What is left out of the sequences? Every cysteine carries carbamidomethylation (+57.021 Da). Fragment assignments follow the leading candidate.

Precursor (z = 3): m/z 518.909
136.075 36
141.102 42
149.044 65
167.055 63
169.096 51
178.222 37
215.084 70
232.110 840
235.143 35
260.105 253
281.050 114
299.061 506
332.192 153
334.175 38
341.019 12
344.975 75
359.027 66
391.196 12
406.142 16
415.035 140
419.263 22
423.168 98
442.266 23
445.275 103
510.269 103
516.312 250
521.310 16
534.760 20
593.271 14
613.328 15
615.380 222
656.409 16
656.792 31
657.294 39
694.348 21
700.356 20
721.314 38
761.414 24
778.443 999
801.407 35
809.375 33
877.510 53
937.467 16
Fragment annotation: 136.08 immonium Y; 534.76 y_9^2+; 656.79 y_11^2+; 657.29 y_11^2+ M+1; 694.35 y_6; 721.31 y_12^2+; 809.38 y_7; 937.47 y_8
Possible identities:
  IEDEMKDGGYELR	0.90
Molecular formula: C65H103N17O25S
Share of listed intensity explained: 5%
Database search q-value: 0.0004
Observed mass: 1553.705 Da
Residues whose order the peaks leave open: D3-E4, G8-R13
Further peaks fit a co-eluting peptide: CVYVAIGQK, 2+, precursor 519.28. Ions: 260.11 b_2; 332.19 y_3; 423.17 b_3; 445.28 y_4; 516.31 y_5; 593.27 b_5; 615.38 y_6; 778.44 y_7; 877.51 y_8

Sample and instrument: Organism(s): Mycolicibacterium smegmatis. Sample details: material: cells; genotype: wild type (untagged); time: stationary phase (24 h); medium: Middlebrook 7H9 with 0.2% glycerol and 0.05% Tween 80; extract: anti-FLAG immunoprecipitation eluate. Proteins were digested with trypsin. Run on Orbitrap Fusion Lumos, fragmented with HCD.